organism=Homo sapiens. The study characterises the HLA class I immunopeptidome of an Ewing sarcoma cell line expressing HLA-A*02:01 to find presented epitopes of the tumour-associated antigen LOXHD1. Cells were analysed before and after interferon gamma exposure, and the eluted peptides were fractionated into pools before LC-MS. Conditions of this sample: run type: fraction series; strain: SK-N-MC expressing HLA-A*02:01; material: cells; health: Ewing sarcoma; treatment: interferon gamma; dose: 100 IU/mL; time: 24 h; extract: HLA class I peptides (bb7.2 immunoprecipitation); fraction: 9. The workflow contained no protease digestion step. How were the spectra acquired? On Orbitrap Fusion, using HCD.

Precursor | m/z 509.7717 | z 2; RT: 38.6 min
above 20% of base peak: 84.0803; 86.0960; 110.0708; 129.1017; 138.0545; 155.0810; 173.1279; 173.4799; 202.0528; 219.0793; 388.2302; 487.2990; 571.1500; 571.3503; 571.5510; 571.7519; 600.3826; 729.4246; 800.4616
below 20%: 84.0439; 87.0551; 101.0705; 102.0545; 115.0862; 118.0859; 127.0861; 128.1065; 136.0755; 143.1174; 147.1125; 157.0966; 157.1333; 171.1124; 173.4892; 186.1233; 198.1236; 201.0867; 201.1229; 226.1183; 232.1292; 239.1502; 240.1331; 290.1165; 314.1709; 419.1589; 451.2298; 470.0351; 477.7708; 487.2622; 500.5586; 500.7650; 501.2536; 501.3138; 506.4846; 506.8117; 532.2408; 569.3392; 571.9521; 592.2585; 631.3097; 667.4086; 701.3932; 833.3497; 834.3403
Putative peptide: AM(ox)AELVRNV 99%
Molecular formula: C42H75N13O14S | Error: +1.1 ppm | Intensity explained: 38% | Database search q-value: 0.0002 | Species: Homo sapiens | Precursor neutral mass: 1017.529 Da | Order not shown by the fragments: A1-M2
Assignments:
mz,ion
800.4616,y7
86.0960,immonium L/I
219.0793,b2
729.4246,y6
600.3826,y5
388.2302,y3
487.2990,y4
155.0810,b2-CH4SO
477.7708,precursor-CH4SO(2+)
501.2536,precursor-NH3(2+)
290.1165,b3
84.0439,immonium E-H2O
451.2298,b8(2+)
226.1183,b3-CH4SO
631.3097,b6
532.2408,b5
118.0859,y1
314.1709,AEL internal
87.0551,immonium N
419.1589,b4
102.0545,immonium E
232.1292,y2
500.7650,precursor-H2O(2+)